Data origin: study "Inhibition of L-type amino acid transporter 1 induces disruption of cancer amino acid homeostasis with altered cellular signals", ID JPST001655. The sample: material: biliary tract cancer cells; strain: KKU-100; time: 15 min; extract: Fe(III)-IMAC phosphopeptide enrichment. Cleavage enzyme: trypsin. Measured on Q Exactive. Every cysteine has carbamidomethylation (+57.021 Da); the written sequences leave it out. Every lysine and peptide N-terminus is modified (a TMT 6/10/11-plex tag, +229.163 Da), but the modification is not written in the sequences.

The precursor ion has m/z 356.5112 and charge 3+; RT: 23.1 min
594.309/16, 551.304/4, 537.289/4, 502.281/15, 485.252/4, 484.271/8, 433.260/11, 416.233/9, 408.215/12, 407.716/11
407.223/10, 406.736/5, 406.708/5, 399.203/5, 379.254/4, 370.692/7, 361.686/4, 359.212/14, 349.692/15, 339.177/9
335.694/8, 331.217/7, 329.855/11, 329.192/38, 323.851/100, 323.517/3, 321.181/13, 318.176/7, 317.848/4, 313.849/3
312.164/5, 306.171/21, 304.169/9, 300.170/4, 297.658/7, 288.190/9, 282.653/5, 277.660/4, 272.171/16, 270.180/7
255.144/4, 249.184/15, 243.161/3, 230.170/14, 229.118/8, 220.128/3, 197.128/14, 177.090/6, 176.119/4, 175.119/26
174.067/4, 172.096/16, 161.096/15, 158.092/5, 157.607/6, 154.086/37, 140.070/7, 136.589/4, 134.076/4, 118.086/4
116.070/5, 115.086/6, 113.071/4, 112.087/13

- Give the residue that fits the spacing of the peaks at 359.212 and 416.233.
  Subtraction gives 57.021, which matches the residue mass of glycine (G) (57.021).

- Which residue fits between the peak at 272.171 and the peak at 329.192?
  gap=57.021; residue=glycine (G); residue mass=57.021

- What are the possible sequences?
  1. EGS[Phospho]RGPR (prob. 99%)

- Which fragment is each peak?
  112.09,immonium R-NH3
136.59,y2^2
158.09,y1-NH3
175.12,y1
230.17,intact tag
255.14,y2-NH3
272.17,y2
277.66,y5-H3PO4^2
306.17,y6-H3PO4^2
312.16,y3-NH3
321.18,b4-H3PO4^2
323.85,precursor-H3PO4^3
329.19,y3
331.22,a1
349.69,b5-H3PO4^2
359.21,b1
416.23,b2
485.25,b3-H3PO4

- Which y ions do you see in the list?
  y1, y2 and y3.

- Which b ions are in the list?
  b1 and b2.

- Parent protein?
  Nucleolar RNA helicase 2 (DDX21, Q9NR30), residues 749 to 755.